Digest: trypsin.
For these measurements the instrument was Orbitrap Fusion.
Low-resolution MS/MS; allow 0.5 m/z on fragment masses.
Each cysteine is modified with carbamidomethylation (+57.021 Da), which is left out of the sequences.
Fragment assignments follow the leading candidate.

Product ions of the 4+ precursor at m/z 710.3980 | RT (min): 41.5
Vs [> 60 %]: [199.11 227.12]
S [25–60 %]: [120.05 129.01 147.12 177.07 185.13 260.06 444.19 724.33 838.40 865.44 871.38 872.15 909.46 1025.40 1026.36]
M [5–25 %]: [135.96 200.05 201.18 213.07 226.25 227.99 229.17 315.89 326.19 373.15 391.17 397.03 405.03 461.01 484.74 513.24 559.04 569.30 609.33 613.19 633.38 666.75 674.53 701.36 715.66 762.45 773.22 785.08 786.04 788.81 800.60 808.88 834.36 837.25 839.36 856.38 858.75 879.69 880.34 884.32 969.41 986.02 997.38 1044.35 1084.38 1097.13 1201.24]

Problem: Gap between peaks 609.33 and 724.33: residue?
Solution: The residue mass of aspartate (D) is 115.03, which matches the gap of 115.00.

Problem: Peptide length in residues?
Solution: Length: 25 residues.

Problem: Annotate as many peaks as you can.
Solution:
Imm-F 120.05
y1-18 129.01
y1 147.12
a2 199.11
b2 227.12
y2 260.06
b3 326.19
y3 373.15
y8^2+ 484.74
y9^2+ 513.24
y5 609.33
y6 724.33
y14^2+ 808.88
b15-18^2+ 834.36
y22^3+ 838.40
y23^3+ 871.38
y24^3+ 909.46
y17^2+ 986.02
b9 997.38
y9 1025.40
y9 13C 1026.36

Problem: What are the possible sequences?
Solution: ILVLDEADKLLSLDFQGMLDHVILK (99%)

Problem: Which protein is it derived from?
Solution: ATP-dependent RNA helicase me31b (me31B, P23128, Drosophila melanogaster), residues 203 to 227.

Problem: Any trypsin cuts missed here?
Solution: missed=1; after K9.

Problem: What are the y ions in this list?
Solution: y1, y2, y3, y5, y6, y8, y9, y14, y17, y22, y23 and y24.

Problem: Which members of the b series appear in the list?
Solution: b2, b3 and b9.